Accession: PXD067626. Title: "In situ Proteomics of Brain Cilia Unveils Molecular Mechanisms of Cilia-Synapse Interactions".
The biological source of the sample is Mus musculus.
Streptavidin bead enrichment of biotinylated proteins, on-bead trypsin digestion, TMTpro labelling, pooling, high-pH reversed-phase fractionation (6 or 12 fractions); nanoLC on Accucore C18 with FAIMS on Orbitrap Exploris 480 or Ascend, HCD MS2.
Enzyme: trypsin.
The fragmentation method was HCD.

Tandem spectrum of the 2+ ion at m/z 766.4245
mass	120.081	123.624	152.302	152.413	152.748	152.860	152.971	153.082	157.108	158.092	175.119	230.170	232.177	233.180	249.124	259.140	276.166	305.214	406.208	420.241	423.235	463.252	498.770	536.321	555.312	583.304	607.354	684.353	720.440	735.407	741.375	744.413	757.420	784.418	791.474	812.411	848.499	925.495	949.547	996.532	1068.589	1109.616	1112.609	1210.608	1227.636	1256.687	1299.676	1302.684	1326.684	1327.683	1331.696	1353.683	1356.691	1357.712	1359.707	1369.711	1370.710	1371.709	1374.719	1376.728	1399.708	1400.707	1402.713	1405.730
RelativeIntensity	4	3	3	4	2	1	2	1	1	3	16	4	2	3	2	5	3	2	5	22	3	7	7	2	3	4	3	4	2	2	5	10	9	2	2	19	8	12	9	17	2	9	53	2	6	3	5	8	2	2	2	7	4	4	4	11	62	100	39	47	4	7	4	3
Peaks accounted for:
120.081 immonium F
157.108 y1-H2O
158.092 y1-NH3
175.119 y1
259.140 y2-NH3
276.166 y2
305.214 tag ion
406.208 y3-NH3
420.241 b1
423.235 y3
536.321 y4
555.312 a2
583.304 b2
607.354 y5
684.353 b3
720.440 y6
741.375 b4
757.420 precursor-H2O^2
784.418 a5
791.474 y7
812.411 b5
848.499 y8
925.495 b6
949.547 y9
996.532 b7
1109.616 b8
1112.609 y10
1256.687 b9
Assignment: [+304.2071]-DYTGALALFTR (very strong)
Modifications: a TMTpro tag on the N-terminus
Elemental formula: C64[13C]7H111N15[15N]2O20
Error: -1.5 ppm
Share of listed intensity explained: 38%
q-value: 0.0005
Observed mass: 1530.834 Da
Order not shown by the fragments: none